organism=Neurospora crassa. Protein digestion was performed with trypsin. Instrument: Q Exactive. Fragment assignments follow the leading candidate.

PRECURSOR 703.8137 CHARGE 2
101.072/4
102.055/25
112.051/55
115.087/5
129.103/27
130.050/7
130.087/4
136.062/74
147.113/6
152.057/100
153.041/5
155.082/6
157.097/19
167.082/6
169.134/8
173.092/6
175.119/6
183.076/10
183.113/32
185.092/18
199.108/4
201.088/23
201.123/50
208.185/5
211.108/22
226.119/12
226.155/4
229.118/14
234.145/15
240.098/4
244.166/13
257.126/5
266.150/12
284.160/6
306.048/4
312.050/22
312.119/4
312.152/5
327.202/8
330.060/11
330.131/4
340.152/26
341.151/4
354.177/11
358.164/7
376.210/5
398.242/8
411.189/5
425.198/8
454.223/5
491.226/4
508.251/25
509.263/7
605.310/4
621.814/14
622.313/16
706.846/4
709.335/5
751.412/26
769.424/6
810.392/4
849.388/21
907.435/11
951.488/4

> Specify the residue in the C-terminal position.
Lysine, K.

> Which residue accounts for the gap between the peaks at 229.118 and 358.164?
The residue mass of glutamate (E) is 129.043, which matches the gap of 129.046.

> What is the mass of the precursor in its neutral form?
Neutral mass: 1405.613 Da; formula: (m/z − 1.00728) × 2.

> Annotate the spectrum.
147.113 = y1 | 244.166 = y2 | 849.388 = y7 | 425.198 = y7 2+ | 229.118 = b2 | 358.164 = b3 | 129.103 = y1-H2O | 130.087 = y1-NH3 | 226.155 = y2-H2O | 327.202 = y3-H3PO4 | 398.242 = y4-H3PO4 | 751.412 = y7-H3PO4 | 376.210 = y7-H3PO4 2+ | 951.488 = y9-H3PO4 | 211.108 = b2-H2O | 340.152 = b3-H2O | 411.189 = b4-H2O | 102.055 = a1 | 201.123 = a2 | 312.119 = internal-EAE-H2O | 330.131 = internal-EAE | 354.177 = internal-PQQ | 101.072 = Q immonium

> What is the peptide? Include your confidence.
1. EVEAEPQQAT(ph)PK	confident

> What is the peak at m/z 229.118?
Identity of m/z 229.118: b2 - the first 2 residues (EV), charge 1+.

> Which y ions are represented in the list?
y1, y2 and y7.